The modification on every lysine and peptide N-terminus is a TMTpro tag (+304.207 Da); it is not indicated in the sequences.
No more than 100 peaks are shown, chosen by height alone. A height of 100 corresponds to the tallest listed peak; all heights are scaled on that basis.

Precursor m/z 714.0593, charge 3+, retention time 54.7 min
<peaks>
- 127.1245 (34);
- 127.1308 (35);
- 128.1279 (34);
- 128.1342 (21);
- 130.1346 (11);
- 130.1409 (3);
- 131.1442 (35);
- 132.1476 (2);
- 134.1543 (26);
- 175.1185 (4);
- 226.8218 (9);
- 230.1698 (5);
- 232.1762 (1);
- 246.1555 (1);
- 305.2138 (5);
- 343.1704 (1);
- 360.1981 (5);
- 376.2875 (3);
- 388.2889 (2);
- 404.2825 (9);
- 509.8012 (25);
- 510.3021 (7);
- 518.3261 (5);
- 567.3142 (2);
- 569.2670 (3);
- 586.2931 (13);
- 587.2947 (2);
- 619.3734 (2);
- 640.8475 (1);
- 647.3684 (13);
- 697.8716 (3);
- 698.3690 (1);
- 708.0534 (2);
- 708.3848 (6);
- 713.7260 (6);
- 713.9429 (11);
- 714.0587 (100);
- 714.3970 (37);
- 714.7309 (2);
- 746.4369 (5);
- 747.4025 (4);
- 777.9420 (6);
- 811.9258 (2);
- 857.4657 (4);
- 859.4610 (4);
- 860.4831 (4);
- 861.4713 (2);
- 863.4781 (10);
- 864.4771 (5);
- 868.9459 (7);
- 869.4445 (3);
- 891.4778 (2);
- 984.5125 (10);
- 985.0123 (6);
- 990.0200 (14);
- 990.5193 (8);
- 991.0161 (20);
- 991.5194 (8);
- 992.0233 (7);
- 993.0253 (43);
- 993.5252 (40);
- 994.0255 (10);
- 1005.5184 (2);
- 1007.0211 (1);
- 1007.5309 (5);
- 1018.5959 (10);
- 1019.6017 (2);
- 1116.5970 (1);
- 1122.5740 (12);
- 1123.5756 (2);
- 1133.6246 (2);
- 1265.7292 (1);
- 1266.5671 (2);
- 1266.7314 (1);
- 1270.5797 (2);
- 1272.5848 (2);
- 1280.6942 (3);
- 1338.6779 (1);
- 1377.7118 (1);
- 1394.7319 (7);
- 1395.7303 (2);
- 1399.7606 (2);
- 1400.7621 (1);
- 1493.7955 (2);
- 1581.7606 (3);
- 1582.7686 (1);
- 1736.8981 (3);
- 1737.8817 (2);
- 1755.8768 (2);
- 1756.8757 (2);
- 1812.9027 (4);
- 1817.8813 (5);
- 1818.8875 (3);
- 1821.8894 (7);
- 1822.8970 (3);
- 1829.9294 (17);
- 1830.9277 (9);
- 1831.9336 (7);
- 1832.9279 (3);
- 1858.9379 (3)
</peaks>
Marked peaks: y1 175.1185, y2 246.1555, y3 360.1981, y5 586.2931, y6 1018.5959, y6 2+ 509.8012, y7 1133.6246, y7 2+ 567.3142, y8 1280.6942, y8 2+ 640.8475, y9 1394.7319, y9 2+ 697.8716, y10 1493.7955, y10 2+ 747.4025, y11 2+ 811.9258, y12 1736.8981, y12 2+ 868.9459, b1 404.2825, b2 518.3261, b3 647.3684, b4 746.4369, b5 860.4831, b7 1122.5740, b8 2+ 777.9420, y3-NH3 343.1704, y5-NH3 569.2670, y7-NH3 1116.5970, y9-NH3 1377.7118, a1 376.2875, a3 619.3734, parent-H2O 3+ 708.0534, parent-NH3 3+ 708.3848, parent 3+ 714.0587, cleaved tag 305.2138, tag reporter 127.1245, tag reporter 127.1308, tag reporter 128.1279, tag reporter 128.1342, tag reporter 130.1346, tag reporter 130.1409, tag reporter 131.1442, tag reporter 132.1476, tag reporter 134.1543, y6 2+ iso1 510.3021, y5 iso1 587.2947, y9 2+ iso1 698.3690, parent 3+ iso1 714.3970, parent 3+ iso2 714.7309, y12 2+ iso1 869.4445, y6 iso1 1019.6017, b7 iso1 1123.5756, y9 iso1 1395.7303
Ranking:
  VNEVNFDKPENAR (99%)
Modifications: only the fixed ones
Calculated monoisotopic mass: 2139.1570 Da
Precursor mass error: -0.4 ppm
Precursor neutral mass: 2139.156 Da

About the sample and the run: The proteins were cleaved with trypsin. Data were collected on Orbitrap Fusion Lumos.